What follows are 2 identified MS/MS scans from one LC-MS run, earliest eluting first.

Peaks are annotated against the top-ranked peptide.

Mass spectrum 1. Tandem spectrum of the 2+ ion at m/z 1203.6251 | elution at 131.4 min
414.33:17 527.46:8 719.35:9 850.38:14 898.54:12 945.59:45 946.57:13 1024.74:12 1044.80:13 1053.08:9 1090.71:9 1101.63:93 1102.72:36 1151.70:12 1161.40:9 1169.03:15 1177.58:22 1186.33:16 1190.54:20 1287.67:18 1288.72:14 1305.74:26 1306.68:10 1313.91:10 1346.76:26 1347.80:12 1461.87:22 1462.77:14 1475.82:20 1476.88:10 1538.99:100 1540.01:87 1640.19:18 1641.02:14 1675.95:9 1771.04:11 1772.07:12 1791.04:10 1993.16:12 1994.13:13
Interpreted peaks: 414.33 y4, 527.46 y5, 945.59 y9, 1044.80 y10, 1101.63 y11, 1313.91 y13, 1538.99 y15, 1640.19 y16, 1771.04 y17, 1305.74 b11, 1461.87 b13, 1993.16 b18, 850.38 b7-H2O, 1287.67 b11-H2O, 946.57 y9 M+1, 1102.72 y11 M+1, 1306.68 b11 M+1, 1462.77 b13 M+1, 1540.01 y15 M+1, 1641.02 y16 M+1, 1772.07 y17 M+1, 1994.13 b18 M+1
Best match: ETYEIMTPQLVGVSTTELPLGK 0.90
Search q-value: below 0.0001

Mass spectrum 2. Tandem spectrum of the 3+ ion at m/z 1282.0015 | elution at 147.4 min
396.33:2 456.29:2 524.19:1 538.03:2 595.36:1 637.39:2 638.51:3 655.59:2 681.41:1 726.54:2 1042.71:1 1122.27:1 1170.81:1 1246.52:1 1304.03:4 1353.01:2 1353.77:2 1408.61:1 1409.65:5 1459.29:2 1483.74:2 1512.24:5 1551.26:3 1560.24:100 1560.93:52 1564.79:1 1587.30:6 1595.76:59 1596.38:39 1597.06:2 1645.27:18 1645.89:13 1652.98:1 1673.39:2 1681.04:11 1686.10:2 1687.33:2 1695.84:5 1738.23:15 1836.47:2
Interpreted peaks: 456.29 y4, 1042.71 y9, 1409.65 y25^2+, 1560.24 y28^2+, 1595.76 y29^2+, 1645.27 y30^2+, 726.54 b8, 637.39 b7-H2O, 638.51 b7-NH3, 1645.89 a17
Best match: GITVNAVAPGFIVSDMTDALSDELKEQMLTQIPLAR 0.90
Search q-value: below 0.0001

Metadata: Derived from Staphylococcus aureus subsp. aureus str. Newman. Cleavage enzyme: trypsin. The experiment used CID for fragmentation. Fragment m/z values are accurate only to about 0.5.